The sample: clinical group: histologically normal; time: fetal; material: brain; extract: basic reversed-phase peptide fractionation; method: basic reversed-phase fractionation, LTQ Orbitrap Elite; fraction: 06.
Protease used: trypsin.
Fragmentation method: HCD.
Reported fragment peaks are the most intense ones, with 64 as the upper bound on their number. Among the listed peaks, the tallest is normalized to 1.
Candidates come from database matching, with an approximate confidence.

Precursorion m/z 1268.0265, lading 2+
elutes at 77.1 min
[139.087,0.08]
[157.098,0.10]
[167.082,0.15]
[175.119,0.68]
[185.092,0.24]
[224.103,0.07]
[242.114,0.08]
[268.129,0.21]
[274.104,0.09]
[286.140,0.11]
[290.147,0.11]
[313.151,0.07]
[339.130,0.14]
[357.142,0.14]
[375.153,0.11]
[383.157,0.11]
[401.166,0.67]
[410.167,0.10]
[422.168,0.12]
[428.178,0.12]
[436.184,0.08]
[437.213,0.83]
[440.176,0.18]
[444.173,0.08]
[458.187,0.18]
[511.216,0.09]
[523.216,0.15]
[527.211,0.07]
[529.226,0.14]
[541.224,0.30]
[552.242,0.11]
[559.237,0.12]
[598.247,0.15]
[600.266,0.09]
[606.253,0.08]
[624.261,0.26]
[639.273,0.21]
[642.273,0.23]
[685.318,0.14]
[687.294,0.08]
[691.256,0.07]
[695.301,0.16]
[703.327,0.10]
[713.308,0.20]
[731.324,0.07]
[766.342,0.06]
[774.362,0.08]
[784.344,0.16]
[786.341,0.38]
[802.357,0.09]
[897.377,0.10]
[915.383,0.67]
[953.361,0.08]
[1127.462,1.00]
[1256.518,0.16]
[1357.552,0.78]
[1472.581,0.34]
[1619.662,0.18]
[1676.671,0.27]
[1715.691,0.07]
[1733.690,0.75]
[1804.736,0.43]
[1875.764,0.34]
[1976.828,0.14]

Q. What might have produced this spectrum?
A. PSTN(deam)GTTAAGGFDTEPDEFSDFDR
Probability: 0.95

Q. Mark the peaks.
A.
175.119	y1
290.147	y2
437.213	y3
552.242	y4
639.273	y5
786.341	y6
915.383	y7
1127.462	y9
1256.518	y10
1357.552	y11
1472.581	y12
1619.662	y13
1676.671	y14
1733.690	y15
1804.736	y16
1875.764	y17
1976.828	y18
185.092	b2
286.140	b3
401.166	b4
458.187	b5
559.237	b6
731.324	b8
802.357	b9
897.377	y7-18
1715.691	y15-18
167.082	b2-18
268.129	b3-18
383.157	b4-18
440.176	b5-18
541.224	b6-18
642.273	b7-18
713.308	b8-18
784.344	b9-18
157.098	a2
703.327	a8
774.362	a9
274.104	int. TN(deam)G
375.153	int. TN(deam)GT
691.256	int. PDEFSD

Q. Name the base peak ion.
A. m/z 1127.462 represents y9, namely the last 9 residues (PDEFSDFDR), charge 1+.